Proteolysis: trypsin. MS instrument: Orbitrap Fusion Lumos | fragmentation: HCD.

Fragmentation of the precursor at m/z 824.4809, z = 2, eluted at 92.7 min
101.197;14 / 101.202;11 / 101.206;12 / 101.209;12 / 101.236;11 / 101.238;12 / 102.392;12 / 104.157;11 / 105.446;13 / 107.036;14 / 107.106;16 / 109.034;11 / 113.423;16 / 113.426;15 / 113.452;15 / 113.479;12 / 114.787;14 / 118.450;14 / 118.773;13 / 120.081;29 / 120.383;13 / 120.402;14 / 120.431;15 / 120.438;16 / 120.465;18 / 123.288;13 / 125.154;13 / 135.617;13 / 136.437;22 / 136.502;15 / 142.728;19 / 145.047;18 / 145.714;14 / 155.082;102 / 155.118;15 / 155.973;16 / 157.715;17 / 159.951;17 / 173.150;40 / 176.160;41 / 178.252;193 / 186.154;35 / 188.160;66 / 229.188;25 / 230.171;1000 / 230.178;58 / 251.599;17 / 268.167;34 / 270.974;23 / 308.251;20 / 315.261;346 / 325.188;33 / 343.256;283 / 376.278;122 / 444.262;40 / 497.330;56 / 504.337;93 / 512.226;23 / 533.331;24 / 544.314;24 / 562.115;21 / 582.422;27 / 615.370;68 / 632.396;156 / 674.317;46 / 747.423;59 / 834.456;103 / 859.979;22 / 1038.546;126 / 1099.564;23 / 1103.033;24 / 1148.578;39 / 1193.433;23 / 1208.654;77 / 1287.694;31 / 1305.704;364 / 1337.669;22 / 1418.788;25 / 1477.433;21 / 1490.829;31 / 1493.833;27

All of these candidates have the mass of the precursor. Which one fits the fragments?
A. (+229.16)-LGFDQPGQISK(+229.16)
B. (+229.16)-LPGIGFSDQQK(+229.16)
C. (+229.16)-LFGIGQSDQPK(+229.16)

Pick B, (+229.16)-LPGIGFSDQQK(+229.16).

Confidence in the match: almost certain
Fragment matches: 230.17 tag ion, 1305.70 y10, 315.26 a1, 343.26 b1, 632.40 y3, 1038.55 y7, 376.28 y1, 834.46 y5, 155.08 PG internal, 504.34 y2, 1208.65 y9, 615.37 y3-NH3, 747.42 y4, 497.33 b3, 268.17 PGI internal, 325.19 PGIG internal, 1287.69 y10-H2O, 120.08 imm F